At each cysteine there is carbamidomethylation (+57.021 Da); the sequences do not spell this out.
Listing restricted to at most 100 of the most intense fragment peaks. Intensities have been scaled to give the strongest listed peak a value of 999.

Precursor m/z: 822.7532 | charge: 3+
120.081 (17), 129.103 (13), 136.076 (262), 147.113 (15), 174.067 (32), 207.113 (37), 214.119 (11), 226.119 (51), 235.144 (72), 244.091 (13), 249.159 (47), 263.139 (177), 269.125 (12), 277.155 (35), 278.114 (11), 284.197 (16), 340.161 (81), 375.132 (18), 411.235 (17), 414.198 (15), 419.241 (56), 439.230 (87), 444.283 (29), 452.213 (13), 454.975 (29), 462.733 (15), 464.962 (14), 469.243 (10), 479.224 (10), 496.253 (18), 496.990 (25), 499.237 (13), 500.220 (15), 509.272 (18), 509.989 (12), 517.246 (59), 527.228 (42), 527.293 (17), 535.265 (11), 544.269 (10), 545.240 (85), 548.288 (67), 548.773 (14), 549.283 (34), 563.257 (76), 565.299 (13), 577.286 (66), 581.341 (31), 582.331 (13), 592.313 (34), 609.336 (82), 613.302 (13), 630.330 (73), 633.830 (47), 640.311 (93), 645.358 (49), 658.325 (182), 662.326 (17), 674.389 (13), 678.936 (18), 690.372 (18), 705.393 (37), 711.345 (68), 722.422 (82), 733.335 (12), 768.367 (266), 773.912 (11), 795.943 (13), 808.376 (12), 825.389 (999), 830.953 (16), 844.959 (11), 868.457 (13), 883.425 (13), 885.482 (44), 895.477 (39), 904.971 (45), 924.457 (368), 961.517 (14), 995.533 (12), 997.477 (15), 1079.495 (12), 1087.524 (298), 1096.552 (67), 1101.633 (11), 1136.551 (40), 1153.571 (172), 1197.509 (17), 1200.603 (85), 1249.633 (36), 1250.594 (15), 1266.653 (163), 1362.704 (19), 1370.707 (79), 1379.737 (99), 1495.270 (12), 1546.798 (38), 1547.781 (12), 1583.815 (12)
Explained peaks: y2 (263.139), y3 (419.241), y4 (548.288), y5 (711.345), y6 (768.367), y7 (825.389), y8 (924.457), y8^2 (462.733), y9 (1087.524), y9^2 (544.269), y10 (1200.603), y12 (1370.707), y14 (1583.815), y16^2 (904.971), y17^2 (961.517), b4 (375.132), b6 (545.240), b7 (658.325), b9 (883.425), b10 (997.477), b11 (1096.552), b12 (1153.571), b13 (1266.653), b14 (1379.737), y9-H2O^2 (535.265), b6-H2O (527.228), b7-H2O (640.311), b12-NH3 (1136.551), b13-NH3 (1249.633), b14-NH3 (1362.704), a6 (517.246), a7 (630.330), int. NV (214.119), int. PQ (226.119), int. GGE (244.091), int. LY-CO (249.159), int. LY (277.155), int. GGY (278.114), int. GLL (284.197), int. PQN (340.161), int. PQNV (439.230), int. PQNVG (496.253), int. PQNVGL (609.336), imm(F) (120.081), imm(Y) (136.076)
Peptide candidates:
1. MGGEGLLPQNVGLLYVGGYERPF 99%
Chemical formula: C113H172N28O32S; Calculated mass: 2465.2413 Da; Mass error: -1.4 ppm; Cleavages seen: 16 of 22; Protein: mRNA-capping enzyme (RNGTT, O60942); Organism: Homo sapiens; Order not fixed by the main ion series: M1-E4, G5-L6, P8-Q9, P22-F23

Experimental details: The sample derives from Homo sapiens. These are HCD spectra.